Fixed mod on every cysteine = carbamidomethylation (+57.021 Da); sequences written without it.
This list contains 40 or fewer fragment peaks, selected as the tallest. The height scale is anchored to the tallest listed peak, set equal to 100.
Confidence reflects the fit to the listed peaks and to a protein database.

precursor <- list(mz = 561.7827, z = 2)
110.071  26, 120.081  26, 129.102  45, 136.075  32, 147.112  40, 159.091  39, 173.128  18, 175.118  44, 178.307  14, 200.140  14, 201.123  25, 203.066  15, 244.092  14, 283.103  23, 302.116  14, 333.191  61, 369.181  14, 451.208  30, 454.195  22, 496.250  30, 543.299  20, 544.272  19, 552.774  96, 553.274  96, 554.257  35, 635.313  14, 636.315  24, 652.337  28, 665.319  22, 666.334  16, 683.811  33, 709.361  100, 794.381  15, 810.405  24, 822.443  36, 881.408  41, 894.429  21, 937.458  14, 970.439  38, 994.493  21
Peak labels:
175.118,y1
553.274,y4
652.337,y5
709.361,y6
822.443,y7
994.493,y9
635.313,y5-17
283.103,b3-18
454.195,b5-17
552.774,precursor-18^2
136.075,immonium Y
ID: QGDLGVNTYR
Assignment confidence: 0.99
Lower-ranked matches: none found
Modified residues: none; Molecular formula: C47H75N15O17; Share of listed intensity explained: 41%; Backbone bonds with an ion: 6 of 9; Stretches of unproven order: G2-D3, N7-Y9

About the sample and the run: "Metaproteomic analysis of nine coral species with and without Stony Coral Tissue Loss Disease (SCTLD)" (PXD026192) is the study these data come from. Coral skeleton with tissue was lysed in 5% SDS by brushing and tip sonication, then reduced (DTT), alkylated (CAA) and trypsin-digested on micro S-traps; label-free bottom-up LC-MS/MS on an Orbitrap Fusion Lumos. Proteins were digested with trypsin. The spectra were recorded on Orbitrap Fusion Lumos.